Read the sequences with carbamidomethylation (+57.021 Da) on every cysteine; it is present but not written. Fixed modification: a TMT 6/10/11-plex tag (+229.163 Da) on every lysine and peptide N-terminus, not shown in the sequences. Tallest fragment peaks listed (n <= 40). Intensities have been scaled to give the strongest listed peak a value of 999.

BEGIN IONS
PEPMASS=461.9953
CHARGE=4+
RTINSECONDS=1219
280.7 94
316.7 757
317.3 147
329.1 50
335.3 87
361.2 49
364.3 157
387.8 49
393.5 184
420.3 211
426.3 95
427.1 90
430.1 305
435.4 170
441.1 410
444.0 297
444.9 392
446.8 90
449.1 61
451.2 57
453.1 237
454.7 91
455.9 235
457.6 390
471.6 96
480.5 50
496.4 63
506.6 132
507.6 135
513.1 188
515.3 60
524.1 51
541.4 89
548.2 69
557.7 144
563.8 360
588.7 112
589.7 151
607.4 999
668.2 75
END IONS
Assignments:
513.1: y5
335.3: y6²⁺ +R
507.6: y10²⁺
563.8: y11²⁺ +I
607.4: y12²⁺ +S
316.7: b3²⁺ +RMD
588.7: b9²⁺
444.9: b10³⁺ +R
515.3: b8-H2O²⁺
457.6: p-H2O⁴⁺
Leading candidate: RMDSIAGSERPGPSR - near certain, 99%
Mods: only the fixed ones
Matched intensity: 47%
Bond coverage: 5 of 14
Protein: 17S U2 SnRNP complex component HTATSF1 (Htatsf1, Q8BGC0)
Location: 385-399
Precursor neutral mass: 1843.952 Da

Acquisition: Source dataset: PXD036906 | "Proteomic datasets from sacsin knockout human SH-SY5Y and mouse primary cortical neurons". The sample was taken from Mus musculus. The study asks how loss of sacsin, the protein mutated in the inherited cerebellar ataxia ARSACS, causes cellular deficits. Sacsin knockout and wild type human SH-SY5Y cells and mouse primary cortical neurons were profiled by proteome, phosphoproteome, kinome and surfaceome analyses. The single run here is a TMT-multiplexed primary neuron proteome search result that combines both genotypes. The enzyme used for digestion was trypsin. Fragmentation used: CID. The fragment scans are low resolution (about ±0.5 m/z).